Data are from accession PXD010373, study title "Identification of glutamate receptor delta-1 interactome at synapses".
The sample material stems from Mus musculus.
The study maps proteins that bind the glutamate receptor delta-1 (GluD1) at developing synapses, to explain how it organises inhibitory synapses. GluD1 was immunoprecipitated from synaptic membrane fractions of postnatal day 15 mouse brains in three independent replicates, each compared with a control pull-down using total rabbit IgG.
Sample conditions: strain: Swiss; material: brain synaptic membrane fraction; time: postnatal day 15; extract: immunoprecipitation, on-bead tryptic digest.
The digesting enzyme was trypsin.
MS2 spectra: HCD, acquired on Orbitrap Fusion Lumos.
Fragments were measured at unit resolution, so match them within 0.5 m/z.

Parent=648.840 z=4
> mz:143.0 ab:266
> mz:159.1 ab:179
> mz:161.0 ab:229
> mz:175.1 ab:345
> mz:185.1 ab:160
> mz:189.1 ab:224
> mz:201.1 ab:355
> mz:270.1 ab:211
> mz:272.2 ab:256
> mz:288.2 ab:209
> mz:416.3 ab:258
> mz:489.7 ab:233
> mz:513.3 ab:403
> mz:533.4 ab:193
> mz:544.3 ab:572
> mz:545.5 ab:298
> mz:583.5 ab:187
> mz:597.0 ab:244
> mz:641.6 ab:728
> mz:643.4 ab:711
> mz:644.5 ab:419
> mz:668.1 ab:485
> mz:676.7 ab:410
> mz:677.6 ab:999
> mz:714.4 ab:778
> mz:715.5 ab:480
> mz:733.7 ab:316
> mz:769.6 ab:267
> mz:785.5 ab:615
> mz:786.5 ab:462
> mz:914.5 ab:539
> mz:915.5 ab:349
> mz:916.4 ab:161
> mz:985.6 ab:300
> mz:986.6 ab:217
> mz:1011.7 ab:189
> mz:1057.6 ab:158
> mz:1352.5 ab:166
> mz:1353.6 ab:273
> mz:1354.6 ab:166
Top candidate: TSVAQTHLEDAGAAIAAAEAAVQQLR
Assignment confidence: 0.98
Chemical formula: C109H182N34O39
Calculated monoisotopic mass: 2591.3303 Da
Bond coverage: 12 of 25
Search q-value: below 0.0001
Matched peaks: 161.0 a2 | 175.1 y1 | 189.1 b2 | 270.1 b3-H2O or y2-H2O | 288.2 y2 or b3 | 416.3 y3 | 544.3 y4 | 641.6 b13^2 | 643.4 y5 | 668.1 b14-H2O^2 | 676.7 b14^2 | 714.4 y6 | 733.7 b15^2 | 785.5 y7 | 914.5 y8 | 915.5 y8+i | 985.6 y9 | 986.6 y9+i | 1352.5 b14